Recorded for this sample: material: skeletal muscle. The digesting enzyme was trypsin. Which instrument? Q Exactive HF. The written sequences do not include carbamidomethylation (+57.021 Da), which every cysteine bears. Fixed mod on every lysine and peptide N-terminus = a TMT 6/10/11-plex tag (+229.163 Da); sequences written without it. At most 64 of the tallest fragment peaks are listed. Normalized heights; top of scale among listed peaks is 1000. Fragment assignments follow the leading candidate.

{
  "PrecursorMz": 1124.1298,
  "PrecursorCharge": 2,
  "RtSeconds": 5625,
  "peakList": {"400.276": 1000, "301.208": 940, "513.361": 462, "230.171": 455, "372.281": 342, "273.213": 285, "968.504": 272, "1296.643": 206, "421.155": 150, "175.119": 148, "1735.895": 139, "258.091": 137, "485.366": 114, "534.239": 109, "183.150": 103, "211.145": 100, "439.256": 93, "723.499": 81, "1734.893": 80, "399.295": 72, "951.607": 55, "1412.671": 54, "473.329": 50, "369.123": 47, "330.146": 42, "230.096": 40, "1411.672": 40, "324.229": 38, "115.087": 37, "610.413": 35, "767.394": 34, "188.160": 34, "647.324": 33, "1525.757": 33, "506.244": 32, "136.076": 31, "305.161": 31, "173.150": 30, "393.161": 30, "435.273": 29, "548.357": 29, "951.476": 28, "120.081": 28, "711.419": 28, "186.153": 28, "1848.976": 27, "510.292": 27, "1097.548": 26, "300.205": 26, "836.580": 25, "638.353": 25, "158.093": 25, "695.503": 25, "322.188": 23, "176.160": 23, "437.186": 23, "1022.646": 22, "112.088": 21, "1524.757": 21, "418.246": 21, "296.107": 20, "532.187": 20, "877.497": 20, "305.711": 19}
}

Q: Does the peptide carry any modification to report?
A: No, none.

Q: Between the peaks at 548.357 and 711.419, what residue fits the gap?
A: The separation is 163.062, consistent with tyrosine (Y) at residue mass 163.063.

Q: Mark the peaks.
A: {"b2": 400.276, "b1": 301.208, "b3": 513.361, "cleaved tag": 230.171, "a2": 372.281, "a1": 273.213, "y7": 968.504, "y10": 1296.643, "int(PCY)": 421.155, "y1": 175.119, "y14 isotope": 1735.895, "int(PC)": 258.091, "a3": 485.366, "int(PCYL)": 534.239, "int(LP-CO)": 183.150, "int(LP)": 211.145, "int(PLLD)": 439.256, "b5": 723.499, "y14": 1734.893, "b7": 951.607, "y11 isotope": 1412.671, "int(PC-CO)": 230.096, "y11": 1411.672, "int(LPL)": 324.229, "b4": 610.413, "int(PCYLL)": 647.324, "y12 isotope": 1525.757, "Y immonium": 136.076, "y2-NH3": 305.161, "y3": 435.273, "y4": 548.357, "y7-NH3": 951.476, "F immonium": 120.081, "y5": 711.419, "int(PLLDA)": 510.292, "y8": 1097.548, "b6": 836.580, "int(PLLDAQ)": 638.353, "y1-NH3": 158.093, "a5": 695.503, "y2": 322.188, "int(CYL)": 437.186, "b8": 1022.646, "R-NH3 immonium": 112.088, "y12": 1524.757, "y3-NH3": 418.246}

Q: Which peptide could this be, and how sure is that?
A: AVLPLLDAQEPCYLLFR (99%)

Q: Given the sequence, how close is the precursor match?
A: The calculated value is m/z 1124.1241, and the resulting error is +5.1 ppm.

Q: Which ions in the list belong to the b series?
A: b1, b2, b3, b4, b5, b6, b7 and b8.

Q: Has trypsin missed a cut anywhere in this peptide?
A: None present.

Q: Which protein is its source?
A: Twinfilin-2 (Twf2, Q9Z0P5), residues 56 to 72.